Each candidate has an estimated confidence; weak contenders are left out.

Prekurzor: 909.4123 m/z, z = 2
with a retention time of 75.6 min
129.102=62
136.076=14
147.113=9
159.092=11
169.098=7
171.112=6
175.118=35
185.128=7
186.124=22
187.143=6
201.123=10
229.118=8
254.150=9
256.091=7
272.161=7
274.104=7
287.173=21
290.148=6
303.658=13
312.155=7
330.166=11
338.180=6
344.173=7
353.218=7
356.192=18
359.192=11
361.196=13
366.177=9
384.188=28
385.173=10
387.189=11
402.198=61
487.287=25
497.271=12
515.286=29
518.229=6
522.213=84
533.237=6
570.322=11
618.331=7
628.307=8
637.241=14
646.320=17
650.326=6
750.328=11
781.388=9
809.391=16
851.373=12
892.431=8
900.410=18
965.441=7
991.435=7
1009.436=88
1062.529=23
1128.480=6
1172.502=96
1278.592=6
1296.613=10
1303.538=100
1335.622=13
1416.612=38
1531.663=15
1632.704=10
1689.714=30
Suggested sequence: unknown

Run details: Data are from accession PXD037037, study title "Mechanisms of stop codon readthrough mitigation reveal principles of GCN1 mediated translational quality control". Organisms in this study: Caenorhabditis elegans and Homo sapiens. The study examines how metazoan cells clear proteins made by stop codon readthrough into the 3′UTR, involving the BAG6 chaperone complex and the ribosome collision sensor GCN1. Proteomics covers affinity pull-downs (GFP-Trap interactome and mRNA pull-down of a YFP reporter) from C. elegans and samples from human HEK293 cells. The proteins had been digested by trypsin. Peptides were fragmented with HCD and the spectra were recorded on Q Exactive HF.